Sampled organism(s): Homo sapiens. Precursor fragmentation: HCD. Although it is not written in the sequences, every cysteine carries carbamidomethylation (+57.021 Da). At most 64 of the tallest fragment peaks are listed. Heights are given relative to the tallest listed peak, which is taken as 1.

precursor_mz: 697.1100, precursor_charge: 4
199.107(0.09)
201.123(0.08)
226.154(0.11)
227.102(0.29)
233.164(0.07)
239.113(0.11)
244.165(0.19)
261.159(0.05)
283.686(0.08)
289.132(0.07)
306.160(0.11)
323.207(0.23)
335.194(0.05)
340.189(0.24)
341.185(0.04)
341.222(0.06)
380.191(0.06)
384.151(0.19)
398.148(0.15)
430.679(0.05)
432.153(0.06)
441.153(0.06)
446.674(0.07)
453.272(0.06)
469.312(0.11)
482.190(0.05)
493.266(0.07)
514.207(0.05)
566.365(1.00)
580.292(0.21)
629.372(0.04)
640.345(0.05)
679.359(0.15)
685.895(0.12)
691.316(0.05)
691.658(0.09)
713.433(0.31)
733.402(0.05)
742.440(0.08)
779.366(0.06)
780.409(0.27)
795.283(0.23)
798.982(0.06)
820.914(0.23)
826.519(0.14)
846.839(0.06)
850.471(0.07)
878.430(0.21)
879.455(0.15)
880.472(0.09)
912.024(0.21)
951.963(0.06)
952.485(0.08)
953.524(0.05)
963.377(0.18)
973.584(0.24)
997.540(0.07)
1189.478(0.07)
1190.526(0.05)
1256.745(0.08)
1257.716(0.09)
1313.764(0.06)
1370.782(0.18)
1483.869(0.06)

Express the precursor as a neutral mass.
2784.411 Da. Working: subtract the proton mass 1.00728 from the m/z, then multiply by 4.

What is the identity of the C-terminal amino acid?
K, lysine.

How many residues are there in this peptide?
Residue count: 25.

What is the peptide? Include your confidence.
[Acetyl]-HTCPPCPAPELLGGPSVFLFPPKPK (confidence 0.99)

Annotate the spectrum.
244.165 -> y2 +PK, 469.312 -> y4 +PK, 566.365 -> y5 +P, 283.686 -> y5(2+), 713.433 -> y6 +F, 826.519 -> y7 +L, 973.584 -> y8 +F, 1256.745 -> y11 +PSV, 1313.764 -> y12 +G, 1370.782 -> y13 +G, 685.895 -> y13(2+), 1483.869 -> y14 +L, 742.440 -> y14(2+), 798.982 -> y15(2+) +L, 912.024 -> y17(2+) +PE, 441.153 -> b3 +[Acetyl]-HTC, 795.283 -> b6 +PPC, 398.148 -> b6(2+), 446.674 -> b7(2+) +P, 963.377 -> b8 +A, 482.190 -> b8(2+), 1189.478 -> b10 +PE, 226.154 -> y2-H2O, 199.107 -> internal PE-CO, 227.102 -> internal PE, 233.164 -> internal FL-CO, 261.159 -> internal FL, 323.207 -> internal PPK, 340.189 -> internal PEL, 453.272 -> internal PELL